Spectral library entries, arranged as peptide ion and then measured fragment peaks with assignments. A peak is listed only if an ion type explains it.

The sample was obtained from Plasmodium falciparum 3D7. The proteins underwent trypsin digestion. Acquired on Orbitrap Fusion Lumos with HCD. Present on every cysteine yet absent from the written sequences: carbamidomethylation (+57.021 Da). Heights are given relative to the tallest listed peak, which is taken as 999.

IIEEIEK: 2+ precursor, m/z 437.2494
102.055 58 imm E
129.102 205 y1-18
130.086 130 y1-17
147.113 323 y1
199.181 999 a2
215.139 133 internal IE-28
227.176 195 b2
231.098 50 internal EE-28
241.081 35 internal EE-18
243.134 293 internal IE
258.145 226 y2-18
259.093 305 internal EE
276.156 351 y2
354.166 118 internal IEE-18
372.177 391 internal IEE
389.240 283 y3
485.260 68 b4
500.273 65 y4-18
501.220 56 internal EEIE
518.284 210 y4
629.313 220 y5-18
647.325 912 y5
760.409 689 y6
Assignment confidence: highly likely

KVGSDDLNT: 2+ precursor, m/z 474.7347
101.107 74 a1
102.055 178 y1-18
120.066 619 y1
200.176 76 a2
201.123 55 internal DL-28
210.160 47 b2-18
211.144 30 b2-17
216.098 427 y2-18
217.082 608 y2-17
228.134 57 internal LN
228.171 117 b2
229.119 32 internal DL
234.109 152 y2
244.130 31 b5^2
260.089 33 internal GSD
285.192 33 b3
318.094 75 internal SDD
329.181 27 y3-18
330.165 59 y3-17
359.155 34 internal VGSD
372.225 34 b4
375.115 235 internal GSDD
431.178 26 internal SDDL
465.732 32 precursor-18^2
466.224 51 precursor-17^2
487.252 167 b5
574.284 35 a6
584.271 68 b6-18
602.279 999 b6
687.367 267 a7
697.352 58 b7-18
703.286 37 y7-18
704.279 45 y7-17
715.362 326 b7
812.379 53 b8-17
829.406 156 b8
Assignment confidence: almost certain

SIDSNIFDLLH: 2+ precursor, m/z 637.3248
110.071 73 imm H
156.077 348 y1
173.129 999 a2
175.071 22 internal DS-28
200.140 18 internal NI-28
201.123 179 b2
202.082 31 internal SN
203.067 24 internal DS
228.134 18 internal NI
229.118 30 internal ID
251.150 14 y2-18
263.103 22 internal FD
269.161 121 y2
298.139 11 b3-18
299.099 19 internal DSN-18
315.166 25 internal SNI
316.150 78 b3
317.109 83 internal DSN
376.187 87 internal IFD
382.245 52 y3
385.169 22 b4-18
403.182 11 b4
430.194 70 internal IDSN
489.272 23 internal IFDL
490.229 26 internal NIFD
497.272 71 y4
499.215 15 b5-18
500.199 11 b5-17
630.310 12 b6
644.341 121 y5
757.426 35 y6
871.466 23 y7
958.501 34 y8
1056.495 13 y9-17
1073.526 86 y9
Assignment confidence: almost certain

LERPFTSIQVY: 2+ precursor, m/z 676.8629
101.071 559 imm Q
136.076 262 imm Y
173.129 105 internal SI-28
182.082 694 y1
183.114 90 internal SI-18
200.140 170 internal QV-28
201.124 72 internal SI
215.140 39 a2
217.134 50 internal PF-28
228.135 107 internal QV
242.151 140 internal IQ
243.135 41 b2
245.129 45 internal PF
281.151 421 y2
329.183 54 internal SIQ
346.178 29 internal PFT
363.701 33 b6-18^2
372.707 36 b6^2
391.199 128 y3-18
399.237 188 b3
407.218 288 b7-18^2
409.210 31 y3
416.223 151 b7^2
463.761 83 b8-18^2
472.765 67 b8^2
528.287 28 b9-17^2
536.795 61 b9^2
586.329 37 b10^2
615.364 31 a5
643.359 74 b5
716.411 34 a6
726.396 53 b6-18
744.406 165 b6
803.445 96 a7
813.428 392 b7-18
831.439 920 b7
916.528 510 a8
926.514 26 b8-18
927.519 28 b8-18 M+1
944.524 760 b8
1044.589 387 a9
1072.582 999 b9
1143.655 156 a10
1171.649 61 b10
Assignment confidence: almost certain